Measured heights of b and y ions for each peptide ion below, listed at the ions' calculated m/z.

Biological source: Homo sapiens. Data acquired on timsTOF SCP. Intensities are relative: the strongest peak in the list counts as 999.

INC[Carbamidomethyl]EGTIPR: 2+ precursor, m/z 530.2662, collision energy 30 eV
228.134 / 217 = b_2
272.172 / 306 = y_2
385.256 / 480 = y_3
388.165 / 434 = b_3
486.303 / 139 = y_4
517.208 / 306 = b_4
543.325 / 999 = y_5
574.229 / 213 = b_5
672.367 / 492 = y_6
832.398 / 410 = y_7
946.441 / 209 = y_8

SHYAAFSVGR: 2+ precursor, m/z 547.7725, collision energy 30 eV
225.098 / 520 = b_2
388.162 / 999 = b_3
459.199 / 715 = b_4
565.309 / 430 = y_5
636.346 / 284 = y_6
707.383 / 544 = y_7
870.447 / 707 = y_8
920.426 / 479 = b_9

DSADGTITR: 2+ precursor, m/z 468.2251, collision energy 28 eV
389.130 / 688 = b_4
389.251 / 943 = y_3
490.298 / 999 = y_4
547.320 / 988 = y_5
662.347 / 621 = y_6
733.384 / 733 = y_7

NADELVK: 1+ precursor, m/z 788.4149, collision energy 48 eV
301.114 / 674 = b_3
359.265 / 662 = y_3
430.157 / 999 = b_4
488.308 / 889 = y_4
543.241 / 539 = b_5
603.335 / 533 = y_5
642.309 / 619 = b_6
674.372 / 319 = y_6

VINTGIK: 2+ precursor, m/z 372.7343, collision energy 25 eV
260.197 / 659 = y_2
317.218 / 380 = y_3
418.266 / 999 = y_4
428.250 / 212 = b_4
532.309 / 413 = y_5
645.393 / 647 = y_6

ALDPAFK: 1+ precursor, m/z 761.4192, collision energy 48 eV
185.128 / 680 = b_2
294.181 / 630 = y_2
365.218 / 883 = y_3
397.208 / 521 = b_4
462.271 / 999 = y_4
468.245 / 666 = b_5
577.298 / 434 = y_5
615.314 / 565 = b_6
690.382 / 159 = y_6

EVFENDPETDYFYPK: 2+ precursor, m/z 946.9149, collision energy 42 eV
244.166 / 927 = y_2
376.187 / 628 = b_3
407.229 / 886 = y_3
505.229 / 598 = b_4
554.297 / 505 = y_4
619.272 / 566 = b_5
717.361 / 463 = y_5
734.299 / 999 = b_6
832.388 / 855 = y_6
933.435 / 917 = y_7
1159.531 / 515 = y_9

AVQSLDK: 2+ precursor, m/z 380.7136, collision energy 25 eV
262.140 / 999 = y_2
375.224 / 861 = y_3
462.256 / 542 = y_4
499.287 / 784 = b_5
590.314 / 853 = y_5
614.314 / 620 = b_6
689.383 / 560 = y_6

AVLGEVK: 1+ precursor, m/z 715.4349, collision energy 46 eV
341.218 / 999 = b_4
375.224 / 879 = y_3
432.245 / 736 = y_4
470.261 / 699 = b_5
545.329 / 999 = y_5
569.329 / 428 = b_6
644.398 / 593 = y_6

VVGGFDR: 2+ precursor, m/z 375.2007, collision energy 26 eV
199.144 / 353 = b_2
290.146 / 323 = y_2
437.214 / 394 = y_3
494.236 / 98 = y_4
551.257 / 999 = y_5
650.326 / 357 = y_6

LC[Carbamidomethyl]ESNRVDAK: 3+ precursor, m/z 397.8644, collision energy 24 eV
274.122 / 762 = b_2
333.177 / 703 = y_3
430.208 / 931 = b_7++
432.245 / 999 = y_4
539.751 / 567 = y_9++
588.346 / 517 = y_5
702.389 / 415 = y_6
789.421 / 262 = y_7
918.464 / 728 = y_8

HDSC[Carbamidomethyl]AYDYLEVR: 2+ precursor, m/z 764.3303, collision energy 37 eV
253.093 / 999 = b_2
403.230 / 717 = y_3
500.156 / 808 = b_4
571.193 / 587 = b_5
679.377 / 961 = y_5
734.256 / 869 = b_6
794.404 / 564 = y_6
849.283 / 473 = b_7
1028.505 / 694 = y_8
1275.567 / 801 = y_10

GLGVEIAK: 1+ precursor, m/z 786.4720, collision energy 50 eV
218.150 / 503 = y_2
228.134 / 489 = b_3
327.203 / 999 = b_4
331.234 / 372 = y_3
456.245 / 937 = b_5
460.277 / 909 = y_4
559.345 / 648 = y_5
569.329 / 737 = b_6
616.366 / 489 = y_6
640.366 / 620 = b_7